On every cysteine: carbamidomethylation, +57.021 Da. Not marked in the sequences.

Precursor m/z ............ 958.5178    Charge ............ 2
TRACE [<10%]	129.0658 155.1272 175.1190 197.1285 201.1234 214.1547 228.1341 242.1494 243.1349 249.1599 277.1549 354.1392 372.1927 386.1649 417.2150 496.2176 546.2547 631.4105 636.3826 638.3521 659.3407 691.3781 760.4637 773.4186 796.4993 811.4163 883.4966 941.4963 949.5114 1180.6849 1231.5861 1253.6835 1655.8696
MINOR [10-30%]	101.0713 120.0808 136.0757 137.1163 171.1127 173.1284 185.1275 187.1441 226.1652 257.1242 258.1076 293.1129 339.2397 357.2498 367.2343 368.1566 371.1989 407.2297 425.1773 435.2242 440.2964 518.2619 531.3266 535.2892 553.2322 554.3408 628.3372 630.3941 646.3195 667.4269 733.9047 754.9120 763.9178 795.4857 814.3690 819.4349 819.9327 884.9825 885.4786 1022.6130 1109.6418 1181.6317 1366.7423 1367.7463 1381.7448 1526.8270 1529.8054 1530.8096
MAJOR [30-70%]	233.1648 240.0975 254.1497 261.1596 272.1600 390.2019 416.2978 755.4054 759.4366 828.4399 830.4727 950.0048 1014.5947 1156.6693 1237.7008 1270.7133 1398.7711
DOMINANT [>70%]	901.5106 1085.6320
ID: FLEQQNAALAAEVN(deam)RLK
P(correct): 99%
Modifications: deamidation on N14; Chemical formula: C84H138N24O27; Bonds covered: 14 of 16; Order not shown by the fragments: R15-K17
Annotated peaks: 901.5106 = y8; 1085.6320 = y10; 233.1648 = a2; 1014.5947 = y9; 830.4727 = y7; 1270.7133 = y12; 261.1596 = b2; 1156.6693 = y11; 416.2978 = y3; 759.4366 = y6; 755.4054 = y14-NH3++; 390.2019 = b3; 240.0975 = internal EQ-H2O; 1398.7711 = y13; 828.4399 = y15++; 950.0048 = parent-NH3++; 630.3941 = y5; 120.0808 = imm F; 531.3266 = y4; 518.2619 = b4; 257.1242 = internal QQ; 763.9178 = y14++; 646.3195 = b5; 258.1076 = internal EQ; 368.1566 = internal EQQ-H2O; 1381.7448 = y13-NH3; 819.9327 = y15-NH3++; 885.4786 = y16++ isotope; 754.9120 = y14-H2O++; 814.3690 = b7-NH3; 819.4349 = y15-H2O++; 185.1275 = internal AL; 1526.8270 = y14; 101.0713 = imm Q; 884.9825 = y16++; 1253.6835 = y12-NH3; 243.1349 = internal LE; 949.5114 = parent-H2O++; 372.1927 = b3-H2O; 386.1649 = internal EQQ; 1655.8696 = y15; 883.4966 = y8-H2O; 691.3781 = y13-NH3++

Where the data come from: Organism(s): Homo sapiens. The sample: material: prostate tissue, FFPE radical prostatectomy; extract: whole cell protein extract, FASP digest; method: super-SILAC spike-in, SAX fractionation, Q Exactive. The peptides come from proteins digested with trypsin. MS2 fragmentation method: HCD.